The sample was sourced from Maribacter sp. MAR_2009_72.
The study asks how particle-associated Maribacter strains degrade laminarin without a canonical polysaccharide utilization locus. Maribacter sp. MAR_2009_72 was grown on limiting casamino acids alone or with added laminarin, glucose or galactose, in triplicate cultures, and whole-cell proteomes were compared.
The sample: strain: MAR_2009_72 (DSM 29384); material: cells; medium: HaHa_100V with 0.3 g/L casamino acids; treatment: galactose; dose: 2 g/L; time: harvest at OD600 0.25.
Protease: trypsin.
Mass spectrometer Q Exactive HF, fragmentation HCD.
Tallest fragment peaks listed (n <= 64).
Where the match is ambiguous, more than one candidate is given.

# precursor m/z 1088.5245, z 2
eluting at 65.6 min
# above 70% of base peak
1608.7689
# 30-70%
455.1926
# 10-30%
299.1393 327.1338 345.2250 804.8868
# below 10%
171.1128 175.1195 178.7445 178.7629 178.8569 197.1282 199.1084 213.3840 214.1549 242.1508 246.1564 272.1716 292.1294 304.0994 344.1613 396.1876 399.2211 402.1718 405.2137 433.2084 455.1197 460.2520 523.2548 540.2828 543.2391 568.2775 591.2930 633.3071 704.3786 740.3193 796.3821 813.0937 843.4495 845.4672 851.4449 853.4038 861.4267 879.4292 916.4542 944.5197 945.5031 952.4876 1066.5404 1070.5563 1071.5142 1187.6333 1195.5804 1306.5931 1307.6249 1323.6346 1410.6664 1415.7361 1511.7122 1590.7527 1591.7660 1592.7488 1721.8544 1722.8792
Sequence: YYQLPTSQENTFIMDVAR 0.99
Mods: none
Monoisotopic mass: 2175.0307 Da
Intensity explained: 86%
Bond coverage: 16 of 17
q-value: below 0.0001
Observed mass: 2175.034 Da
Residues whose order the peaks leave open: none
Peak labels:
ion	m/z
y14	1608.7689
b3	455.1926
a2	299.1393
b2	327.1338
y14^2+	804.8868
y3	345.2250
y15	1721.8544
y9	1066.5404
y12	1410.6664
y10	1195.5804
y5	591.2930
y14-H2O 13C	1591.7660
y13	1511.7122
int(YQ)	292.1294
y11	1323.6346
b4	568.2775
y15^2+	861.4267
y6	704.3786
y7	851.4449
int(QL-CO)	214.1549
y1	175.1195
y2	246.1564
y4	460.2520
int(YQL)	405.2137
y14-H2O	1590.7527
y8	952.4876
y16-H2O^2+	916.4542
y14-NH3^2+	796.3821
a4	540.2828
int(QL)	242.1508
int(VA)	171.1128
b7	853.4038
int(PTSQE)	543.2391
int(PT)	199.1084
int(LPTS)	399.2211